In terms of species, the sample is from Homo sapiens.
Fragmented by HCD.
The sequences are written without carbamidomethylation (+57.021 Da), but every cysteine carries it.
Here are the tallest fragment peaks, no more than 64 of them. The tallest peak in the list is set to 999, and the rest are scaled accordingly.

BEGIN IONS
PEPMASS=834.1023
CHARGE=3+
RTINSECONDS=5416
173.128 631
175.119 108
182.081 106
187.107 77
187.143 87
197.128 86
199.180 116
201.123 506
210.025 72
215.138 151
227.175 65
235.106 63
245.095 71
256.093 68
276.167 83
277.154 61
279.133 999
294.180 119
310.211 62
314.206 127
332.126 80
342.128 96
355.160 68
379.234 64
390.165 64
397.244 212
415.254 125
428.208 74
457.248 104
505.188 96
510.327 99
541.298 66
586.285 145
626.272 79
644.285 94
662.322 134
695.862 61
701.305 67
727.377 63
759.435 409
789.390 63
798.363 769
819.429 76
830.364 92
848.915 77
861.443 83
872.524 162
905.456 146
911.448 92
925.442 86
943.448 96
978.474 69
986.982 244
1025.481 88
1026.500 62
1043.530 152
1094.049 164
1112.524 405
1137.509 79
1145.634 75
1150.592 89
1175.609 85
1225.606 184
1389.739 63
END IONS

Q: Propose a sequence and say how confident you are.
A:
#1 SLLTLYLDNNKISNIPDEYFK (prob. 0.99)

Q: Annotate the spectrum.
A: a2 (173.128) | int(LT-CO) (187.143) | int(LT-H2O) (197.128) | int(LL-CO) (199.180) | b2 (201.123) | int(LT) (215.138) | int(LL) (227.175) | y2-NH3 (277.154) | y2 (294.180) | b3 (314.206) | int(PDE) (342.128) | b4-H2O (397.244) | b4 (415.254) | y3 (457.248) | int(PDEY) (505.188) | b5-H2O (510.327) | y4 (586.285) | y6 (798.363) | y14^2+ (848.915) | y15^2+ (905.456) | y7 (911.448) | y16-NH3^2+ (978.474) | y16^2+ (986.982) | y8 (1025.481) | y17^2+ (1043.530) | y18^2+ (1094.049) | y9 (1112.524) | y19^2+ (1150.592) | y10 (1225.606)

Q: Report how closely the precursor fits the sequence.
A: The error is -1.9 ppm, given a calculated m/z of 834.1038.

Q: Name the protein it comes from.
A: Lumican (LUM, P51884), residues 206 to 226.